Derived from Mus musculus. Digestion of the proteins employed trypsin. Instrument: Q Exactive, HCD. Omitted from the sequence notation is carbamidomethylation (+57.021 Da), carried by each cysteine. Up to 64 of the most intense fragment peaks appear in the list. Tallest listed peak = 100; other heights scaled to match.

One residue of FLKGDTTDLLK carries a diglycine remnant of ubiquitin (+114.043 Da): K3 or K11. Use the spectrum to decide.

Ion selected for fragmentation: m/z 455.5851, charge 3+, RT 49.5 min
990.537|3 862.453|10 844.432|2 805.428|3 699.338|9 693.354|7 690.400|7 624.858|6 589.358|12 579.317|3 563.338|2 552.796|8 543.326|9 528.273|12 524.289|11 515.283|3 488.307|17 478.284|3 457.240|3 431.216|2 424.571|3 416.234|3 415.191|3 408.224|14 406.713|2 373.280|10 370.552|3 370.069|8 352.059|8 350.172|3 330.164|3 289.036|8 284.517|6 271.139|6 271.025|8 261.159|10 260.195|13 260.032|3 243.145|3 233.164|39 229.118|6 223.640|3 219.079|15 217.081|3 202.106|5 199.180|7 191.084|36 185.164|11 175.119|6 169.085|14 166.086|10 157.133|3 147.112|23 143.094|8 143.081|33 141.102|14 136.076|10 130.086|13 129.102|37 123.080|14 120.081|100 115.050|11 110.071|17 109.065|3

K3, not K11, is consistent with y1 at 147.112, y2 at 260.195 and y4 at 488.307. With the modification at K3, the peptide reads FLK[GG]GDTTDLLK.

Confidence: 0.99
Peak assignments: [(147.112, "y1"), (260.195, "y2"), (373.280, "y3"), (488.307, "y4"), (589.358, "y5"), (690.400, "y6"), (805.428, "y7"), (862.453, "y8"), (552.796, "y9^2"), (261.159, "b2"), (129.102, "y1-18"), (130.086, "y1-17"), (844.432, "y8-18"), (233.164, "a2"), (330.164, "internal TDL"), (415.191, "internal K[GG]GD"), (431.216, "internal TTDL"), (528.273, "internal LK[GG]GD"), (120.081, "imm F")]